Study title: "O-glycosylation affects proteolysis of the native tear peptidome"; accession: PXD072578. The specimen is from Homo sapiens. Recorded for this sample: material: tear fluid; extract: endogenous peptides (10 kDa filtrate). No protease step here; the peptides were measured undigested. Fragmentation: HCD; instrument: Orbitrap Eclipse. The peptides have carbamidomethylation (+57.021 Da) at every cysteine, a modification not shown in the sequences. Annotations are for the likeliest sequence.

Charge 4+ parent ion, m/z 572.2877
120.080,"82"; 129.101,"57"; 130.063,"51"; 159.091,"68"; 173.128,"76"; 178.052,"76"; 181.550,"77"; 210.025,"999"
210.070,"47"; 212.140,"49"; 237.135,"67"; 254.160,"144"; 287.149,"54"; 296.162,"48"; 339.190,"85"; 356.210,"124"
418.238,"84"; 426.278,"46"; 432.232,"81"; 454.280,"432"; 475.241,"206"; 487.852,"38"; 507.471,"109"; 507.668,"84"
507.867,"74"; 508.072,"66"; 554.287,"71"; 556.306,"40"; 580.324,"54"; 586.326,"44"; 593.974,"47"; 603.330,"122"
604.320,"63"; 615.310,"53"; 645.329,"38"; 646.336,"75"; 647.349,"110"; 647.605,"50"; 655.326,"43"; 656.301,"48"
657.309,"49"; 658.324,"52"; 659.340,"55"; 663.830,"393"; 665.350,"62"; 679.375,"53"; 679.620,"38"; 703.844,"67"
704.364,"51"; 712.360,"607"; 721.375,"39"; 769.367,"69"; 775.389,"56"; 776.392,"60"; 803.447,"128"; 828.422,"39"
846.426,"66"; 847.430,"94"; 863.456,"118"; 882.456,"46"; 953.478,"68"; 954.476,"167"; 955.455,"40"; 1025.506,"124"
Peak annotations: 615.310 = y10++; 663.830 = y11++ +P; 712.360 = y12++ +P; 475.241 = y12+++; 580.324 = b6+; 339.190 = b7++ +P; 863.456 = b8+ +W; 432.232 = b8++; 954.476 = b17++; 604.320 = y6-H2O+; 703.844 = y12-NH3++; 846.426 = b8-NH3+; 120.080 = Imm-F; 159.091 = Imm-W
Peptide candidates: {"KLHGGSPWPPCQYRATAGFR": 0.90}
PTMs: only the fixed ones; Molecular formula: C103H152N32O26S; Monoisotopic mass: 2285.1276 Da; Precursor error: -2.6 ppm; Intensity explained: 31%; Cleavages seen: 6 of 19; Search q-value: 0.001; Protein: Angiogenin (ANG, P03950); Observed mass: 2285.122 Da; Stretches of unproven order: K1-S6, C11-A17, G18-R20